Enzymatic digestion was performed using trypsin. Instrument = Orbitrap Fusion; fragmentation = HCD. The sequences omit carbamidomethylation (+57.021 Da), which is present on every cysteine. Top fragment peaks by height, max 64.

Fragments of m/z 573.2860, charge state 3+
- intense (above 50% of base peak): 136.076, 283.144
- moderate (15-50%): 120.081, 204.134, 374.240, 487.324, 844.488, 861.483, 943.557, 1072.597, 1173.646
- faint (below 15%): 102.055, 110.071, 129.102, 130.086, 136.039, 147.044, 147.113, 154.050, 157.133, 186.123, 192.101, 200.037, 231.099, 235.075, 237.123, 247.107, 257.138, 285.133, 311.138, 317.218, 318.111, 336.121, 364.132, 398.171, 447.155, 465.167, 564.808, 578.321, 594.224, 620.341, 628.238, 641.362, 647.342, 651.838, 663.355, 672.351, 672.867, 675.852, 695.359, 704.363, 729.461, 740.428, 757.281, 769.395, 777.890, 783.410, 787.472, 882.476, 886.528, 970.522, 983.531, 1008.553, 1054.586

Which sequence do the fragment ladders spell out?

The precursor has m/z 573.2860 and charge 3+, which gives a neutral mass of 1716.836 Da.

y series, read from the C-terminus, starting from water plus a proton (19.018):
y1 147.113: +128.095 = K
y2 204.134: +57.021 = G
y3 317.218: +113.084 = L/I
y4 374.240: +57.022 = G
y5 487.324: +113.084 = L/I
y? 729.461: +242.137 = maybe E + L/I, or K + N; order not shown
y? 844.488: +115.027 = D
y? 943.557: +99.069 = V
y? 1072.597: +129.040 = E
y? 1173.646: +101.049 = T
Last y ion to MH+: 544.20 = an open gap

b ions: N-terminus first, starting mass one proton (1.007):
b2 311.138: +310.131 = maybe F + Y; order not shown
b3 398.171: +87.033 = S

From b 398.171, y 1173.646 and the neutral mass: 147.03 = M(+15.99)

What the steps support is [310.131]SM(ox)TEVD[242.137]LGLGK; they leave the rest open. Read L as L or I.

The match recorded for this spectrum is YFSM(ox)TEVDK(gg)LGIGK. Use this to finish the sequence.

YF weighs 310.132, for the gap of 310.131.
K(gg) weighs 242.138, for the gap of 242.137.
The whole peptide comes to 1716.839 Da, against 1716.836 measured.

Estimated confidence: high, 99%
What each peak is:
102.06,E immonium
120.08,F immonium
129.10,y1-H2O
130.09,y1-NH3
136.08,Y immonium
147.11,y1
186.12,y2-H2O
204.13,y2
231.10,int(TE)
235.08,int(SM(ox))
283.14,a2
311.14,b2
317.22,y3
318.11,int(SM(ox)T-H2O)
336.12,int(SM(ox)T)
374.24,y4
398.17,b3
465.17,int(SM(ox)TE)
487.32,y5
578.32,y10-H2O^2
628.24,b5-H2O
651.84,y11-H2O^2
695.36,y12-H2O^2
704.36,y12^2
729.46,y6
757.28,b6-H2O
777.89,y13^2
844.49,y7
943.56,y8
1054.59,y9-H2O
1072.60,y9
1173.65,y10